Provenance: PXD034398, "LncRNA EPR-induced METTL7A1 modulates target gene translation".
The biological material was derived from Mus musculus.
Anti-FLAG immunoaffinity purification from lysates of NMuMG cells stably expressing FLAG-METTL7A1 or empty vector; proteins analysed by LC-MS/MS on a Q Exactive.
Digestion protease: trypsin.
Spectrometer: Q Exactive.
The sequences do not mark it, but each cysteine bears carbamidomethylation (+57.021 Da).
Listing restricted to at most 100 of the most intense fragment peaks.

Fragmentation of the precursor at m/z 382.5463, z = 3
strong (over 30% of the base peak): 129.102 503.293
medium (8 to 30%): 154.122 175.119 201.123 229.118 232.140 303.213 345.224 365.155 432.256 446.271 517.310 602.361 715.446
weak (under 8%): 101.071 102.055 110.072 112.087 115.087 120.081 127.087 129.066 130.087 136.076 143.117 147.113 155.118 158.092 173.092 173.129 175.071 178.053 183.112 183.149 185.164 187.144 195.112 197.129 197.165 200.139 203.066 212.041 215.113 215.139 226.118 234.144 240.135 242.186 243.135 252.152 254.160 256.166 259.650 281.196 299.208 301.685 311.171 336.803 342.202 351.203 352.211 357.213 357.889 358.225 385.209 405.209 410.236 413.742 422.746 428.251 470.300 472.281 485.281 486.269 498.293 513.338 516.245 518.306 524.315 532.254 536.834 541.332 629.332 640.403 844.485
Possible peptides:
- LKDSGQATLGR - fairly high, 90%
Modifications: none; Formula: C47H84N16O17; Calculated mass: 1144.6200 Da; Precursor mass error: -2.6 ppm; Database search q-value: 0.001; Order not fixed by the main ion series: L1-K2, S4-Q6
Annotation: 175.12 y_1 | 345.22 y_3 | 446.27 y_4 | 232.14 y_2 | 517.31 y_5 | 158.09 y_1-NH3 | 112.09 imm(R-NH3) | 101.07 imm(Q) | 215.11 y_2-NH3 | 357.21 b_3 | 242.19 b_2